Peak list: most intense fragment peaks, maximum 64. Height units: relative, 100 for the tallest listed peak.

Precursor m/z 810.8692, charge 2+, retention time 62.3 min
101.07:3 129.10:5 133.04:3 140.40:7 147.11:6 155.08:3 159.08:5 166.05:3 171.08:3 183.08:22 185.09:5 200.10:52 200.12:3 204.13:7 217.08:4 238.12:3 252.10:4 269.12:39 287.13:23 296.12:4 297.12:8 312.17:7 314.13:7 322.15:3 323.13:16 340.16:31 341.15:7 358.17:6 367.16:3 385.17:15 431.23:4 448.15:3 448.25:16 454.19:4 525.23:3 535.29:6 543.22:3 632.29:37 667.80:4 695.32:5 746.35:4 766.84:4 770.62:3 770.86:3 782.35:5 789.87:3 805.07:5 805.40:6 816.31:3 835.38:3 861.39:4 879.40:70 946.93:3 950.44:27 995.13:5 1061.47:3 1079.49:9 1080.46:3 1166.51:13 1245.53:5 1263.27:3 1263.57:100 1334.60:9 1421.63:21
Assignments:
101.07: imm Q
129.10: y1-H2O
133.04: imm C(cam)
147.11: y1
159.08: int SA
183.08: b2-NH3
185.09: int PS
200.10: b2
204.13: y2
217.08: int SE
269.12: b3-H2O
287.13: b3
296.12: int PSE-H2O
314.13: int PSE
340.16: b4-H2O
341.15: b4-NH3
358.17: b4
385.17: int APSE
431.23: y4-NH3
448.25: y4
525.23: b6-NH3
535.29: y5
632.29: y12²⁺
667.80: y13²⁺
695.32: y6
766.84: y15-NH3²⁺
782.35: y7
861.39: y8-H2O
879.40: y8
950.44: y9
1061.47: y10-H2O
1079.49: y10
1166.51: y11
1263.57: y12
1334.60: y13
1421.63: y14
What it could be:
1. AQSAPSEAPSC(cam)SPFGK | 99%
Elemental formula: C68H105N19O25S; Mass error: -0.7 ppm; Explained intensity: 83%; Bond coverage: 13 of 15; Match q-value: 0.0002; Source protein: 55 kDa erythrocyte membrane protein (MPP1, Q00013); Location: 232-247; Specificity: one end was not made by the enzyme

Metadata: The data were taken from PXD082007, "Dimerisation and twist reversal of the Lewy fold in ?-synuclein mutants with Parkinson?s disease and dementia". The sample analysed here came from Homo sapiens. Experimental condition: material: brain; extract: sarkosyl-insoluble fraction; method: label-free LC-MS/MS, Q Exactive Plus. Protease used: trypsin. Note that fragmentation was by HCD.